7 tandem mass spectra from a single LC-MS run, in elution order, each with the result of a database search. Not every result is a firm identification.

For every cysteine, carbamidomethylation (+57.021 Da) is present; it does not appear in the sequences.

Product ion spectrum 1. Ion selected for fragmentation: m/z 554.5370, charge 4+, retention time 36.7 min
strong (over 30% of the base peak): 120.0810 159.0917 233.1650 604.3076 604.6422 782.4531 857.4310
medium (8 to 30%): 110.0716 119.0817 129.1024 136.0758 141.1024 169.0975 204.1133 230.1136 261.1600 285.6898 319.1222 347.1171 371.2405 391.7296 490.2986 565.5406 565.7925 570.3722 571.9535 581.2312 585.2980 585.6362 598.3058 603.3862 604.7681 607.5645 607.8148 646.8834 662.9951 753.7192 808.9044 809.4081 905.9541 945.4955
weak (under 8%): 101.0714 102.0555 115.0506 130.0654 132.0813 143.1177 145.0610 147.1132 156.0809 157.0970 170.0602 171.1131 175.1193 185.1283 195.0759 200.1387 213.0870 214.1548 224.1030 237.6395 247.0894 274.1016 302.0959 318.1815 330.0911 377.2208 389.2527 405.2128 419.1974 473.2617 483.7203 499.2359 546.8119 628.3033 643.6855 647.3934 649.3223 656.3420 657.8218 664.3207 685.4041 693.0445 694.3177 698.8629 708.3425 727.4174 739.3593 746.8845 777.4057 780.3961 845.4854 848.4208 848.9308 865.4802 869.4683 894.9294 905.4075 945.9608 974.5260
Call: FIGSPPGYVGHEEGGQ[Deamidated]LTKKL 90%
Calculated mass: 2214.1321 Da
Fragment ions:
  110.07 Imm-H
  120.08 Imm-F
  136.08 Imm-Y
  233.17 a2
  261.16 b2
  318.18 b3
  405.21 b4
  571.95 y16^3
  604.31 y17^3
  604.64 y17^3 isotope
  649.32 y12^2
  656.34 b7
  698.86 y13^2
  780.40 y14^2
  808.90 y15^2
  809.41 y15^2 isotope
  845.49 y8
  848.42 y16-H2O^2
  848.93 y16-NH3^2
  857.43 y16^2
  905.41 b18-H2O^2
  905.95 y17^2
  974.53 y9

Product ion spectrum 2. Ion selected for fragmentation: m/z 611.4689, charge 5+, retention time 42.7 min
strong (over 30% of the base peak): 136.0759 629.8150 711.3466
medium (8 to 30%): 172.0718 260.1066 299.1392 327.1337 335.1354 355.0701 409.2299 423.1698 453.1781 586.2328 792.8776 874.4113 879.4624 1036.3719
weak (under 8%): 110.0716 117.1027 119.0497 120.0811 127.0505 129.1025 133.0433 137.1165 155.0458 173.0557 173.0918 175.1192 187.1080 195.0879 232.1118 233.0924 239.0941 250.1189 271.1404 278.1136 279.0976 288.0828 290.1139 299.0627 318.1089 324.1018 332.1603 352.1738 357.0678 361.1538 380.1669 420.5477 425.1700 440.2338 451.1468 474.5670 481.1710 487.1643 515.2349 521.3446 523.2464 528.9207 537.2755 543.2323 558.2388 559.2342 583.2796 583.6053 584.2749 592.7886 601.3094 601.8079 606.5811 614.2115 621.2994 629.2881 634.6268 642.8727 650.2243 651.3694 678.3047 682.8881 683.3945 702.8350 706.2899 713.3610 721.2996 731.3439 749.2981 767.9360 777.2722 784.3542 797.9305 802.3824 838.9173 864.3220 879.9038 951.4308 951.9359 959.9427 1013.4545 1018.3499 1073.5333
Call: VCYYYDGDVGNYYYGQ[Deamidated]GHPMKPHRI 90%
Calculated mass: 3052.3272 Da
Fragment ions:
  110.07 Imm-H
  133.04 Imm-C(cam)
  136.08 Imm-Y
  172.07 internal-GN
  173.06 internal-DG
  195.09 internal-GH
  232.11 a2
  260.11 b2
  423.17 b3
  474.57 y12^3
  528.92 y13^3
  583.28 y14^3
  586.23 b4
  592.79 y10-NH3^2
  601.31 y10^2
  601.81 y10^2 isotope
  621.30 y15^3
  629.82 y11^2
  650.22 internal-CYYY
  702.84 y12-NH3^2
  711.35 y12^2
  721.30 a5
  749.30 b5
  784.35 y13-NH3^2
  792.88 y13^2
  864.32 b6
  874.41 y14^2
  951.43 y16-NH3^2
  951.94 y16-NH3^2 isotope
  959.94 y16^2
  1018.35 b8-H2O
  1036.37 b8

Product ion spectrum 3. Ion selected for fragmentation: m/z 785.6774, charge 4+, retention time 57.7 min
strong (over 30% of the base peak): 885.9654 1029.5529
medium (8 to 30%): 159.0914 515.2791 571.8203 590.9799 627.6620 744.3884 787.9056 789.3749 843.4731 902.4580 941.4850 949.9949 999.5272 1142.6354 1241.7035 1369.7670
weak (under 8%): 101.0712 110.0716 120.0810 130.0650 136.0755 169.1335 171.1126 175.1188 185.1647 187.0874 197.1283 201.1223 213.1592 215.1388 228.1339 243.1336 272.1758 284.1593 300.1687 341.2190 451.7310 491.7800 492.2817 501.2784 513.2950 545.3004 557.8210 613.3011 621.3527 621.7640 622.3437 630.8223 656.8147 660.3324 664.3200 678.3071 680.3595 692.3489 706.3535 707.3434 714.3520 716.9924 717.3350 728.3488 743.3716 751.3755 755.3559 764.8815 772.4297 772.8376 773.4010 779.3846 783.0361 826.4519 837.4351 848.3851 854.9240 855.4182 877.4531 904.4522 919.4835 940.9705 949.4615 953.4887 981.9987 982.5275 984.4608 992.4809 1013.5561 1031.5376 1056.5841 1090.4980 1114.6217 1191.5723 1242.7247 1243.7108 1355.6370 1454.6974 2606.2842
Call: LIRPEYAWIVQPVSGAVYDRPGASPKRN 99%
Calculated mass: 3138.6727 Da
Fragment ions:
  101.07 Imm-Q
  136.08 Imm-Y
  159.09 Imm-W
  169.13 internal-PV-CO
  171.11 internal-AV
  185.16 internal-IV-CO
  197.13 internal-PV
  213.16 internal-IV
  228.13 internal-VQ
  272.18 internal-WI-CO
  284.16 internal-PVS
  300.17 internal-WI
  341.22 internal-IVQ
  491.78 y9^2
  515.28 b8^2
  571.82 b9^2
  590.98 y17^3
  621.35 b10^2
  630.82 y11^2
  680.36 y12^2
  744.39 y14^2
  772.43 b6
  779.38 y15-NH3^2
  787.91 y15^2
  826.45 y8
  837.44 y16^2
  843.47 b7
  877.45 y17-NH3^2
  885.97 y17^2
  941.49 y18-NH3^2
  949.99 y18^2
  999.53 y19^2
  1029.55 b8
  1142.64 b9
  1241.70 b10
  1369.77 b11

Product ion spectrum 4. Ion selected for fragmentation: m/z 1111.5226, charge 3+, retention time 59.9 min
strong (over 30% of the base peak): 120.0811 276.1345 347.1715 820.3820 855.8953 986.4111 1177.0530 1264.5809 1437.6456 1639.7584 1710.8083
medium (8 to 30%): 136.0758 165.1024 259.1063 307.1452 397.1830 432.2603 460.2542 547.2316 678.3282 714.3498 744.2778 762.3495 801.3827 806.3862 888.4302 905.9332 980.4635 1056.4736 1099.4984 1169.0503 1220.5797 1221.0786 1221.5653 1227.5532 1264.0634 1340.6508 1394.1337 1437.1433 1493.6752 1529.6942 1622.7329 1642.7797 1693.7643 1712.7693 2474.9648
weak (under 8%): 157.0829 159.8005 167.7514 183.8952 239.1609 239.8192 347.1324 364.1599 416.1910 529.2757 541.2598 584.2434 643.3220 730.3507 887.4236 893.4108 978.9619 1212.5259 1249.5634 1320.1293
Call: FQALSMQSSPNGQFVAPSDIQLKCNYCKN 98%
Calculated mass: 3331.5424 Da
Fragment ions:
  120.08 Imm-F
  136.08 Imm-Y
  259.11 b2-NH3
  276.13 b2
  347.17 b3
  397.18 internal-PNGQ
  432.26 a4
  460.25 b4
  529.28 b5-H2O
  541.26 internal-PSDIQ
  584.24 y4
  643.32 internal-PNGQFV
  678.33 b6
  806.39 b7
  820.38 y13^2
  855.90 y14^2
  893.41 b8
  978.96 y16^2
  980.46 b9
  986.41 y7
  1099.50 y8
  1177.05 y20^2
  1220.58 y21^2
  1221.08 y21^2 isotope
  1227.55 y9
  1340.65 y10
  1437.14 y25^2
  1437.65 y11-H2O
  1493.68 y26^2
  1622.73 b15
  1639.76 y13
  1693.76 y14-NH3
  1710.81 y14

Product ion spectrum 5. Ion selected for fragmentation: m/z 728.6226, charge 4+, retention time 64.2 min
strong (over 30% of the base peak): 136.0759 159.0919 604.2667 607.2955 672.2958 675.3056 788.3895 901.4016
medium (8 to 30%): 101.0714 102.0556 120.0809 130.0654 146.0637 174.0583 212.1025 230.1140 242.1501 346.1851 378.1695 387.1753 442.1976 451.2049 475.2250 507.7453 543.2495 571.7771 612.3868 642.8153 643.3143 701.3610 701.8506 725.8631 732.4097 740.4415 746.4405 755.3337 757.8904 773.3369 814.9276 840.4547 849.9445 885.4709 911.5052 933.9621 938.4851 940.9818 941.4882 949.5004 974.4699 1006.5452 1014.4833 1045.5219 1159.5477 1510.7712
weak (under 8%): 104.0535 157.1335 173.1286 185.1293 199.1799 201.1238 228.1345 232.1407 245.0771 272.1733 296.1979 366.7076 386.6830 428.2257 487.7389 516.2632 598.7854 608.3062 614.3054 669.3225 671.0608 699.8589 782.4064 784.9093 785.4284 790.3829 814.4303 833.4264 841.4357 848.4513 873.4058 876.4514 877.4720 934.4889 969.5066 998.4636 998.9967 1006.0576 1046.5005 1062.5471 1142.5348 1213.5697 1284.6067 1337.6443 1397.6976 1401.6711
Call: RGEEAETQLQAALLKN[Deamidated]AWLAEENGRL 90%
Calculated mass: 2910.4835 Da
Fragment ions:
  101.07 Imm-Q
  102.06 Imm-E
  157.13 internal-AL-CO
  159.09 Imm-W
  185.13 internal-AL
  212.10 internal-TQ-H2O
  230.11 internal-TQ
  242.15 internal-QL
  378.17 b7-H2O^2
  387.18 b7^2
  442.20 b8-H2O^2
  451.20 b8^2
  507.75 b9^2
  543.25 b5
  571.78 b10^2
  598.79 b11-NH3^2
  607.30 b11^2
  642.82 b12^2
  643.31 b12^2 isotope
  672.30 b6
  701.36 y12^2
  755.33 b7-H2O
  757.89 y13^2
  773.34 b7
  788.39 y7
  814.43 y14^2
  814.93 y14^2 isotope
  841.44 y15-NH3^2
  873.41 a8
  877.47 b16^2
  885.47 y16^2
  901.40 b8
  940.98 y17-NH3^2
  941.49 y17-NH3^2 isotope
  949.50 y17^2
  1006.06 y18^2
  1014.48 b9
  1062.55 b19^2
  1142.53 b10
  1213.57 b11
  1284.61 b12
  1397.70 b13
  1510.77 b14

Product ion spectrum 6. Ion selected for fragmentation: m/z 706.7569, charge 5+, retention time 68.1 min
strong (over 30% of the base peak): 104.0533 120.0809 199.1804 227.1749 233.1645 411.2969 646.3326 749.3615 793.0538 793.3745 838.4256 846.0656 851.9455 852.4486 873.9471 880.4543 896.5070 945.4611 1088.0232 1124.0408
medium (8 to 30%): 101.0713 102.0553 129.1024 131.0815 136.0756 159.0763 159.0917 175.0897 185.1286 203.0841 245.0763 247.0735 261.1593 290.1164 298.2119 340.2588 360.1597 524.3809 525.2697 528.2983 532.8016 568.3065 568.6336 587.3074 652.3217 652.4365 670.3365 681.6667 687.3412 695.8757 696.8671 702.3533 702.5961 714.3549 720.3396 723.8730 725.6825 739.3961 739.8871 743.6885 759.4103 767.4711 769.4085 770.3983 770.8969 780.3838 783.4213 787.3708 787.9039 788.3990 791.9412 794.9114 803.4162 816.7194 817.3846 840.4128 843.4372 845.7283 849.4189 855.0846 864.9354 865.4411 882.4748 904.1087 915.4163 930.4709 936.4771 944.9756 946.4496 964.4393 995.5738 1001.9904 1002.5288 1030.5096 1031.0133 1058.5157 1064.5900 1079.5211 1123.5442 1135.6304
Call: LILALQDEVSAMADGNEGPQ[Deamidated]SPFHHILPKCKL 90%
Calculated mass: 3528.7745 Da
Fragment ions:
  102.06 Imm-E
  104.05 Imm-M
  120.08 Imm-F
  131.08 internal-SA-CO
  159.08 internal-SA
  175.09 internal-AM-CO
  199.18 a2
  203.08 internal-AM
  227.17 b2
  245.08 internal-DE
  340.26 b3
  411.30 b4
  524.38 b5
  568.31 y14^3
  587.31 y15^3
  652.44 b6
  687.34 y18^3
  725.68 y19^3
  749.36 y20^3
  767.47 b7
  793.05 y21^3
  794.91 y13-NH3^2
  803.42 y13^2
  816.72 y22^3
  843.44 y14-NH3^2
  845.73 y23^3
  846.07 y23^3 isotope
  851.95 y14^2
  852.45 y14^2 isotope
  880.45 y15^2
  896.51 b8
  936.48 y16-NH3^2
  944.98 y16^2
  995.57 b9
  1001.99 y17^2
  1030.51 y18^2
  1031.01 y18^2 isotope
  1064.59 b10-H2O
  1079.52 y19-NH3^2
  1088.02 y19^2
  1123.54 y20^2
  1124.04 y20^2 isotope
  1135.63 b11-H2O

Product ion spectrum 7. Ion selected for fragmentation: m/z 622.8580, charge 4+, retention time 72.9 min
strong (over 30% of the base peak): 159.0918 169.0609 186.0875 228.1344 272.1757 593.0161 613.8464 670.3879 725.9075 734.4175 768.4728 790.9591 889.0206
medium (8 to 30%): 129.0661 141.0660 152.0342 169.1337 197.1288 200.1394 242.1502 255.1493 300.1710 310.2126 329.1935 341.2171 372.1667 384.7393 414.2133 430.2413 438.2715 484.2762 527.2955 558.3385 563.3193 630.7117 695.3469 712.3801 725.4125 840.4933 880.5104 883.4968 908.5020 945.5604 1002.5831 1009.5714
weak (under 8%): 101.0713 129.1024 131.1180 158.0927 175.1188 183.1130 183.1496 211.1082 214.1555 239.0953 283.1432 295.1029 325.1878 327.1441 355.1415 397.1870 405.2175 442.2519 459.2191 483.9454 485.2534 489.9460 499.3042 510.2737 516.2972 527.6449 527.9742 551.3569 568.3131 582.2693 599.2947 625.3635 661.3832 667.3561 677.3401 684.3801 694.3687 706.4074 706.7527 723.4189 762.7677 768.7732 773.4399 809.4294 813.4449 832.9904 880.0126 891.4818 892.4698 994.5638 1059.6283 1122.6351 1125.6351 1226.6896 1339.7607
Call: GQWINLPVLQLTKDPLKTPGR[Deamidated]L 65%; alternatively GQWINLPVLQ[Deamidated]LTKDPLKTPGRL 15%; alternatively GQWINLPVLQ[Deamidated]LTKDLPKTPGRL 5%
Fragment ions for the first candidate:
  158.09 a2
  159.09 Imm-W
  169.06 b2-NH3
  186.09 b2
  341.22 internal-INL
  355.14 b3-NH3
  372.17 b3
  384.74 y7-NH3^2
  485.25 b4
  489.95 y13^3
  527.64 y14^3
  527.97 y14^3 isotope
  563.32 y10^2
  582.27 b5-NH3
  593.02 y16^3
  599.29 b5
  613.85 y11^2
  630.71 y17^3
  661.38 y12-H2O^2
  670.39 y12^2
  694.37 b6-H2O
  695.35 b6-NH3
  706.41 y19^3
  712.38 b6
  725.41 y13-H2O^2
  725.91 y13-NH3^2
  734.42 y13^2
  768.47 y7-NH3
  790.96 y14^2
  809.43 b7
  840.49 y15^2
  880.01 y16-H2O^2
  880.51 y16-NH3^2
  889.02 y16^2
  891.48 b8-NH3
  908.50 b8
  945.56 y17^2
  1002.58 y18^2
  1125.64 y10
  1226.69 y11
  1339.76 y12

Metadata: This sample is of Homo sapiens origin. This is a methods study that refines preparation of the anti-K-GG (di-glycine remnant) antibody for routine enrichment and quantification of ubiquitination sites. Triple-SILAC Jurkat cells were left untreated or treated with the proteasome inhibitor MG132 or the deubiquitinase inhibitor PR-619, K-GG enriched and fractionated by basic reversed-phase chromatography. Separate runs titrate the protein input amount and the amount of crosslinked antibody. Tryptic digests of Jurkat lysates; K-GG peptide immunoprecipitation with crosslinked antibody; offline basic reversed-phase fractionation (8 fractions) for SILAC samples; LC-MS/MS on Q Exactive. The sample: strain: Jurkat; extract: K-GG peptide immunoprecipitation; method: SILAC triple labelling (light/medium/heavy), basic reversed-phase fractionation; fraction: basic reversed-phase fraction 2. Fragmentation was done with HCD.